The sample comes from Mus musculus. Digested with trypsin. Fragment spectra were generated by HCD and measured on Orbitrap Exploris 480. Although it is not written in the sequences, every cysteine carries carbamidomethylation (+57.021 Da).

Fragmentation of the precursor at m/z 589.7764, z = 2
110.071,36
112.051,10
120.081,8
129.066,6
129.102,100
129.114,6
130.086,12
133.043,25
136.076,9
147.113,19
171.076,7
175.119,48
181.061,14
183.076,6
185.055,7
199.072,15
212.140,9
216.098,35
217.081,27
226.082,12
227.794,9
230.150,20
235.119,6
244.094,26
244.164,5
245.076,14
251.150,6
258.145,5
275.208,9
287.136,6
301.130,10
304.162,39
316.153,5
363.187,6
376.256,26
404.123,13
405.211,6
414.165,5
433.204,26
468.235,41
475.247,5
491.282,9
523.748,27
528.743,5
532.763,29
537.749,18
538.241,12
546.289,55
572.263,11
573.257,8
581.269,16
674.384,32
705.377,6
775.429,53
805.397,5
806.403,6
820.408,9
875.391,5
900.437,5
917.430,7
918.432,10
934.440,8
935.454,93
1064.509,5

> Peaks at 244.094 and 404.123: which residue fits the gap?
A residue mass of 160.031, that of cysteine (C) with carbamidomethylation, matches the observed gap of 160.029.

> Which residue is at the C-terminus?
Arginine (R).

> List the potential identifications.
NECTKLEER
Est. probability: 0.99

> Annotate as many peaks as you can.
129.114 is imm(R), 133.043 is imm(C(cam)), 175.119 is y1, 212.140 is TK-18 internal, 216.098 is a2, 226.082 is b2-18, 230.150 is TK internal, 244.094 is b2, 287.136 is y2-17, 304.162 is y2, 404.123 is b3, 433.204 is y3, 468.235 is y7^2, 523.748 is y8-18^2, 532.763 is y8^2, 546.289 is y4, 581.269 is precursor-17^2, 674.384 is y5, 775.429 is y6, 875.391 is b7, 918.432 is y7-17, 935.454 is y7, 1064.509 is y8